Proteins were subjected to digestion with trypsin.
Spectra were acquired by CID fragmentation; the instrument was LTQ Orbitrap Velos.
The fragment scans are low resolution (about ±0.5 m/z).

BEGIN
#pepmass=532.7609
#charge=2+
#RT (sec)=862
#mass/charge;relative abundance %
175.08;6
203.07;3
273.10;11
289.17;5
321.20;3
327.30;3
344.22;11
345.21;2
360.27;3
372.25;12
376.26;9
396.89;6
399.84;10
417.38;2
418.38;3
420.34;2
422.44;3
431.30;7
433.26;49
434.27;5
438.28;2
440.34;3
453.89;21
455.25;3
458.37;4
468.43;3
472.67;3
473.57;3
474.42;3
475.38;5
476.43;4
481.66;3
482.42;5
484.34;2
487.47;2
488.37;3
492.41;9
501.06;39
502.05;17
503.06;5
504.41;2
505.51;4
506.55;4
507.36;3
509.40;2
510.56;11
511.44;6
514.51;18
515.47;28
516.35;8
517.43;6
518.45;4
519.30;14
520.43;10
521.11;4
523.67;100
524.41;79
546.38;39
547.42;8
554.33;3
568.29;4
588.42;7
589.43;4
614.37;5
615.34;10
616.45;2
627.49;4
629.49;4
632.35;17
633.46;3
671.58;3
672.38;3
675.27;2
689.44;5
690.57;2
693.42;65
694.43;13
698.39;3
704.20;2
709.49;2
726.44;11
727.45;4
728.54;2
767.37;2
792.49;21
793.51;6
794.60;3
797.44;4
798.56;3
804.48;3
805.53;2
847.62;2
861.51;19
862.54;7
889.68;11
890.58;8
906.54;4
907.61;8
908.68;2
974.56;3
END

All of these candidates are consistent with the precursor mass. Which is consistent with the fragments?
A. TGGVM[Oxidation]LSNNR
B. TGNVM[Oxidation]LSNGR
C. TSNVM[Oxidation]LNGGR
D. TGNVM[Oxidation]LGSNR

D, peptide TGNVM[Oxidation]LGSNR. Matching b and y ions: 6 for A, 14 for B, 6 for C and 17 for D.

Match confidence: 99%
Marked peaks: 273.10 (b(3)+), 289.17 (y(2)+), 344.22 (a(4)+), 372.25 (b(4)+), 376.26 (y(3)+), 433.26 (y(4)+), 434.27 (y(4)+ isotope), 453.89 (y(8)++), 519.30 (b(5)+), 523.67 (p-H2O++), 546.38 (y(5)+), 547.42 (y(5)+ isotope), 614.37 (b(6)-H2O+), 615.34 (b(6)-NH3+), 616.45 (b(6)-NH3+ isotope), 632.35 (b(6)+), 633.46 (b(6)+ isotope), 672.38 (b(7)-NH3+), 689.44 (b(7)+), 690.57 (b(7)+ isotope), 693.42 (y(6)+), 694.43 (y(6)+ isotope), 792.49 (y(7)+), 793.51 (y(7)+ isotope), 906.54 (y(8)+)